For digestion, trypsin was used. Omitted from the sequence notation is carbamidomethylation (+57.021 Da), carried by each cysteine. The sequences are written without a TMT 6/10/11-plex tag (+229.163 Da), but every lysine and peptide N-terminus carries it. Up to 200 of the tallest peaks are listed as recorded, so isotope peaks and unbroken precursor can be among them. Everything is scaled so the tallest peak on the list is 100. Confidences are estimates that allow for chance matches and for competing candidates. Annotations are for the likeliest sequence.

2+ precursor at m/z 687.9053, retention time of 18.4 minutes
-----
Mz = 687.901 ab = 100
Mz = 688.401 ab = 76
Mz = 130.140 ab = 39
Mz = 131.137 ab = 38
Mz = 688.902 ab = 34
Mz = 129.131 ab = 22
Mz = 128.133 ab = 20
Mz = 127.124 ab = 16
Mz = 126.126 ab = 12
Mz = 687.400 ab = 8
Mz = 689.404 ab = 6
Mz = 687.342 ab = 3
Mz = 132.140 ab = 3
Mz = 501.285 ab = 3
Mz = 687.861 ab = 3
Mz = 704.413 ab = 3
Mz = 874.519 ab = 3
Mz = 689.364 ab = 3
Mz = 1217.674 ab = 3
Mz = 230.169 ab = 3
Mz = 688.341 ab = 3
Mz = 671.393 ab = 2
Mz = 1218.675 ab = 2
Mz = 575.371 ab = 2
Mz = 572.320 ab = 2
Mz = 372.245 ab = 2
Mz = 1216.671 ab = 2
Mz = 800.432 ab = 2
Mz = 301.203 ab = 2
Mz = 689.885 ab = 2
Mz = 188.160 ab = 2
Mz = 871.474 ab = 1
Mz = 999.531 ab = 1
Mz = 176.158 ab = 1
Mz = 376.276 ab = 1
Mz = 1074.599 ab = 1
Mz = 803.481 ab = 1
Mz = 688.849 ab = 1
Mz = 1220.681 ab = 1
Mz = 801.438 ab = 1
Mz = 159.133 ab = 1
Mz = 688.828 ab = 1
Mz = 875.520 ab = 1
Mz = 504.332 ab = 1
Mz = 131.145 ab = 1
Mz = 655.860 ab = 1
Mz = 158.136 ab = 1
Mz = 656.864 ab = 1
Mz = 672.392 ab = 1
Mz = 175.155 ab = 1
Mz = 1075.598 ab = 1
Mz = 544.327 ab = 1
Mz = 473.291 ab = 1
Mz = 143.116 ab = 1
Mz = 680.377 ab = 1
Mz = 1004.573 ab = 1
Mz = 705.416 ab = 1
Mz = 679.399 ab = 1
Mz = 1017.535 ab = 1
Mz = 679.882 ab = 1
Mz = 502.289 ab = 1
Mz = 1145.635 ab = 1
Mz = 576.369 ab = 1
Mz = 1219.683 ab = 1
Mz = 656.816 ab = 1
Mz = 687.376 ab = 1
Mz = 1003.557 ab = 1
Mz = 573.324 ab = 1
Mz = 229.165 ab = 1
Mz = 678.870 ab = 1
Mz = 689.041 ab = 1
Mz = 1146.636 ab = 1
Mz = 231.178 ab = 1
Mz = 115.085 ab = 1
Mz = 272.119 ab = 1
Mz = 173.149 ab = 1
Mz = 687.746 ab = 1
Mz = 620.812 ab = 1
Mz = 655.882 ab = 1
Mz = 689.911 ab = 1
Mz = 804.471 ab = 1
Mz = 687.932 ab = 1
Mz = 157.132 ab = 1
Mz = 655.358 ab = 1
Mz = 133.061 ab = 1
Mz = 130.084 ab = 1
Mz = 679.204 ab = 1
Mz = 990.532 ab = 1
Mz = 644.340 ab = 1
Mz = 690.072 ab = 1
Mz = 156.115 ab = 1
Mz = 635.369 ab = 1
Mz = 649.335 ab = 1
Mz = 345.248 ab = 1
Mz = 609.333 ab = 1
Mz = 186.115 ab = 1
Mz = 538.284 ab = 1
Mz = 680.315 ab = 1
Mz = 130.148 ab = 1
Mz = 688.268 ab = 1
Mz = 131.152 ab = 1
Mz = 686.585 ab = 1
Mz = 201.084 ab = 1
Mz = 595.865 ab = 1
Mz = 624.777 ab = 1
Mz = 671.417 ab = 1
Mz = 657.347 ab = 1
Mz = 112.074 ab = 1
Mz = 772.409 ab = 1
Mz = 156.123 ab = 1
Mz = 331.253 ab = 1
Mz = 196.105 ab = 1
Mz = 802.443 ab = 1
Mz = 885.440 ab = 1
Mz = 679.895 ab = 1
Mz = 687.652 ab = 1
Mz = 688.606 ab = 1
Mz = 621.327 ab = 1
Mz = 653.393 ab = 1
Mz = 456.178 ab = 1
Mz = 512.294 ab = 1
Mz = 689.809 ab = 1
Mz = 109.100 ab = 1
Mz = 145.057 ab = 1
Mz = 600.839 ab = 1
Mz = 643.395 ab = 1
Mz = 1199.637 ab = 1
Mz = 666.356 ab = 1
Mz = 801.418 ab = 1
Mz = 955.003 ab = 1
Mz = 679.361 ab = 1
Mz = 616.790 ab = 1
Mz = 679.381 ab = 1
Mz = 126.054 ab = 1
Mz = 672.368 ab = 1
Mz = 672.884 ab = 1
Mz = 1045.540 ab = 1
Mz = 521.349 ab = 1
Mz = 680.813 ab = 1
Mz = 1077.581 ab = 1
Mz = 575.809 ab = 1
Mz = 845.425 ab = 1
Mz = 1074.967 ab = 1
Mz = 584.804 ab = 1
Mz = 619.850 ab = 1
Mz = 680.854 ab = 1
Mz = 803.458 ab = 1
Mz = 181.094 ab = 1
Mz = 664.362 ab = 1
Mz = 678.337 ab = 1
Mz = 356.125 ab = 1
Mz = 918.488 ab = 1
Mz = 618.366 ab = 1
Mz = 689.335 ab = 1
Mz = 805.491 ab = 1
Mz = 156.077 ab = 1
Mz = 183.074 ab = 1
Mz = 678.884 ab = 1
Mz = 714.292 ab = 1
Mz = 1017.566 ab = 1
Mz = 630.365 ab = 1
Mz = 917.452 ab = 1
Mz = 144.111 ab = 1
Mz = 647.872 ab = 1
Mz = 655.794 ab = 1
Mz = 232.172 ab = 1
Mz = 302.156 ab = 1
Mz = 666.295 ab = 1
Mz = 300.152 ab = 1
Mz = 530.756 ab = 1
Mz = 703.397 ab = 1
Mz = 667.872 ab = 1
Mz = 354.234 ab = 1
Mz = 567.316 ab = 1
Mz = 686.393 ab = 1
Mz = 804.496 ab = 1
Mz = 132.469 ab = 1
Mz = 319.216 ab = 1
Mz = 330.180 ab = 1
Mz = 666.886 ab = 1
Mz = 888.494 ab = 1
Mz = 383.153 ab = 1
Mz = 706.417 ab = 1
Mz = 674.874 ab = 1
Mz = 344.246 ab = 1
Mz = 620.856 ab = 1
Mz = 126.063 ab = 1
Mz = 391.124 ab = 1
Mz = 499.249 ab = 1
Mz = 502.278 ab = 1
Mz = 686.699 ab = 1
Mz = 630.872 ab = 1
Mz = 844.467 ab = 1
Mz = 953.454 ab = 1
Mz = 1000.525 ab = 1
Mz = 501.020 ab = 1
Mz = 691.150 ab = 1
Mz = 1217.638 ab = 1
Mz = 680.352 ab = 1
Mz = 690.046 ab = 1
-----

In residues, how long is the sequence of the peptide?
Residues: 9.

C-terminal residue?
Residue: lysine (K).

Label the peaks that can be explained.
ion	m/z
y1 +K	376.276
y2 +Q	504.332
y3 +A	575.371
y4 +E	704.413
y5 +V	803.481
y6 +A	874.519
y7 +E	1003.557
y7++	502.278
y8 +A	1074.599
b1 +A	301.203
b2 +A	372.245
b3 +E	501.285
b4 +A	572.320
b5 +V	671.393
b6 +E	800.432
b7 +A	871.474
b8 +Q	999.531
b2-H2O	354.234
a2	344.246
a3	473.291
a4	544.327
a5	643.395
p-NH3++	679.399
p++	687.901
intact tag	230.169
tag reporter	126.126
tag reporter	127.124
tag reporter	128.133
tag reporter	129.131
tag reporter	130.140
tag reporter	130.148
tag reporter	131.137
tag reporter	131.145
tag reporter iso1	132.140
b3 iso1	502.289
b4 iso1	573.324
y3 iso1	576.369
b5 iso1	672.392
p-NH3++ iso1	679.895
y4 iso1	705.416
y4 iso2	706.417
b6 iso1	801.438
b6 iso2	802.443
y6 iso1	875.520
y8 iso1	1075.598

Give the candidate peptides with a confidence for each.
AAEAVEAQK - secure